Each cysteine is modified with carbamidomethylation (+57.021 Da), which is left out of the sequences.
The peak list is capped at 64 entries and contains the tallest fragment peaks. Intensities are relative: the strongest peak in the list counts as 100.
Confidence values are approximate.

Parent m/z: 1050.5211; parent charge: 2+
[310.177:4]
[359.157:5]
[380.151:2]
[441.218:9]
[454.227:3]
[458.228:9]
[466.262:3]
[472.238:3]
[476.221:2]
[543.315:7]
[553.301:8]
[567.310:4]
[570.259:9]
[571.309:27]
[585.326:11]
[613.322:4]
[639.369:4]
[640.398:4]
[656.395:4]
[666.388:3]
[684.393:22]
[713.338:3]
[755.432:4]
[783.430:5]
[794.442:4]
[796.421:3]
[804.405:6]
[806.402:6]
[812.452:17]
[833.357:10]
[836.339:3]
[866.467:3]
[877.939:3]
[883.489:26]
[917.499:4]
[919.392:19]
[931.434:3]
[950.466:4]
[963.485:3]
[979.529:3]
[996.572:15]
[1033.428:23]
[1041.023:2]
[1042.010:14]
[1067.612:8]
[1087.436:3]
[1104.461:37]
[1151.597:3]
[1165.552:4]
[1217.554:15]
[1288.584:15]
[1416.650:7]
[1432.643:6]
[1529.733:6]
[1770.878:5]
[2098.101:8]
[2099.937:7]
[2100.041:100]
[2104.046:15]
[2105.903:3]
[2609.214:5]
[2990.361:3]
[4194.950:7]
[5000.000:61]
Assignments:
310.177 → y2
441.218 → y3
570.259 → y4
919.392 → y7
1033.428 → y8
1104.461 → y9
1217.554 → y10
1288.584 → y11
1416.650 → y12
1529.733 → y13
1770.878 → y15
950.466 → y16^2
458.228 → b4
571.309 → b5
684.393 → b6
812.452 → b7
883.489 → b8
996.572 → b9
1067.612 → b10
1087.436 → y9-17
553.301 → b5-18
666.388 → b6-18
794.442 → b7-18
866.467 → b8-17
543.315 → a5
656.395 → a6
1042.010 → precursor-17^2
2100.041 → precursor
359.157 → internal-TEQ
472.238 → internal-TEQL
Peptide candidates:
1. VTEQLLQAIANSDFEMYK (confidence 99%)
Formula: C93H146N22O31S
Calculated monoisotopic mass: 2099.0245 Da
Explained intensity: 67%
Bonds covered: 13 of 17
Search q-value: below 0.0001
Stretches of unproven order: V1-T2, S12-F14, Y17-K18

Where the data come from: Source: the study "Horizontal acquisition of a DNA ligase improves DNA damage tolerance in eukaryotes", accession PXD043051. The sample was taken from Adineta vaga. Sample conditions: material: whole animal soluble protein extract. The peptides come from proteins digested with trypsin. Which instrument? timsTOF Pro.